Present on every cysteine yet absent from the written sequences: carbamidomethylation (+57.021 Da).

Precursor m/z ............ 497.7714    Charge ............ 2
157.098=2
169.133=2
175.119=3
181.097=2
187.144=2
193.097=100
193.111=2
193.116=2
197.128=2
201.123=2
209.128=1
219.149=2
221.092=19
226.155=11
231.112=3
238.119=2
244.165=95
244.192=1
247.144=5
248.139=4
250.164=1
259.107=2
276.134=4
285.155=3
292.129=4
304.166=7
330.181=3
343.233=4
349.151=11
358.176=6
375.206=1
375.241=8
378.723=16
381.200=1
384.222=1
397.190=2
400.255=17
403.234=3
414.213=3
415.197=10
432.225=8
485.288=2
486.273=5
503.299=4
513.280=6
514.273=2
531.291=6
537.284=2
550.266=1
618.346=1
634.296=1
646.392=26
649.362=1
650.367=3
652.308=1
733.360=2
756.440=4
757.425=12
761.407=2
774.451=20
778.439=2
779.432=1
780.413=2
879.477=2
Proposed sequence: GYQFVGVPK - 99%
Mods: none
Monoisotopic mass: 993.5284 Da
Mass error: -0.1 ppm
Intensity explained: 75%
Bond coverage: 6 of 8
Source protein: NADH oxidase (nox, O67007)
Species: Aquifex aeolicus
Measured neutral mass: 993.528 Da
Peak labels:
* 244.17 = y2
* 343.23 = y3
* 400.26 = y4
* 250.16 = y5++
* 646.39 = y6
* 774.45 = y7
* 221.09 = b2
* 349.15 = b3
* 652.31 = b6
* 226.16 = y2-H2O
* 757.43 = y7-NH3
* 634.30 = b6-H2O
* 733.36 = b7-H2O
* 193.10 = a2
* 157.10 = internal VG
* 169.13 = internal VP-CO
* 197.13 = internal VP
* 219.15 = internal FV-CO
* 247.14 = internal FV
* 248.14 = internal QF-CO
* 276.13 = internal QF
* 292.13 = internal YQ
* 304.17 = internal FVG
* 375.21 = internal QFV
* 403.23 = internal FVGV
* 432.23 = internal QFVG

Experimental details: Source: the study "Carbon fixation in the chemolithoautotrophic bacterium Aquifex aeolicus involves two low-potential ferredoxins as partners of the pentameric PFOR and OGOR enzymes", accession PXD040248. Origin (species): Aquifex aeolicus. Conditions of this sample: strain: VF5; material: cells; medium: SME mineral medium with H2/CO2 and thiosulfate; time: late exponential phase; extract: soluble fraction. Proteins were proteolysed with trypsin. The fragmentation method was HCD, and the measurements were made on Q Exactive.